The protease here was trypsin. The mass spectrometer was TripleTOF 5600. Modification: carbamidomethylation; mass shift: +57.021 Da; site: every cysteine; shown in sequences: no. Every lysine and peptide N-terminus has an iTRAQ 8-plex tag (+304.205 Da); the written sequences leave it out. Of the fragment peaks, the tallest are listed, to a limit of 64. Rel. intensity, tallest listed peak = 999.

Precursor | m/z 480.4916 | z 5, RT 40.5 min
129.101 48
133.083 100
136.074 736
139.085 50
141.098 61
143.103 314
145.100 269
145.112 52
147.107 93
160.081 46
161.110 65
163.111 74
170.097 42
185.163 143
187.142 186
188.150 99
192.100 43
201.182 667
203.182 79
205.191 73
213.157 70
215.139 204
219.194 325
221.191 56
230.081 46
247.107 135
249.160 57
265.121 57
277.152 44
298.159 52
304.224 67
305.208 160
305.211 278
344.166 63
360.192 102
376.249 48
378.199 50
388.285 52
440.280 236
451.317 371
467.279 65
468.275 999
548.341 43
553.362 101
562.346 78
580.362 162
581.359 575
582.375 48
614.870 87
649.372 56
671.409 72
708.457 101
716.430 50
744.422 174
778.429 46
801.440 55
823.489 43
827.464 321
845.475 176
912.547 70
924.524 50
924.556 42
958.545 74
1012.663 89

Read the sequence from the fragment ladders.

The uncharged mass of the precursor at m/z 480.4916 (5+) is 2397.422 Da.

Stepping through the y ions from the C-terminus, beginning from water plus a proton (19.018):
y1 451.317: +432.299 = K(+304.21)
y2 580.362: +129.045 = E
y3 1012.663: +432.301 = K(+304.21)
Spacing between the final y ion and MH+: 1385.77 = an unread stretch

b series, reading in from the N-terminus, initial value a proton (1.007):
b1 468.275: +467.268 = Y with the terminal +304.21
b2 581.359: +113.084 = L/I
b3 744.422: +163.063 = Y
b4 845.475: +101.053 = T
b5 958.545: +113.070 = L/I

Given the precursor mass, the b ion at 958.545 and the y ion at 1012.663 break bonds that are 428.23 apart: an unread stretch

The steps fix YLYTL[428.23]KEK, where a mass stands for residues that they leave open. Read L as L or I.

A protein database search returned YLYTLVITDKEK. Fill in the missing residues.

- VITD: calculated 428.227, observed 428.23
Calculated mass 2397.429 Da; observed 2397.422 Da.

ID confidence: very high
Identified fragments:
mz,ion
136.074,Imm-Y
185.163,internal LV-CO
187.142,internal TL-CO
213.157,internal LV
215.139,internal TL
249.160,internal LY-CO
277.152,internal LY
305.211,cleaved tag
360.192,internal LYT-H2O
378.199,internal LYT
440.280,a1
451.317,y1
468.275,b1
553.362,a2
562.346,y2-H2O
580.362,y2
581.359,b2
614.870,y5++
671.409,y6++
716.430,a3
744.422,b3
827.464,b4-H2O
845.475,b4
958.545,b5
1012.663,y3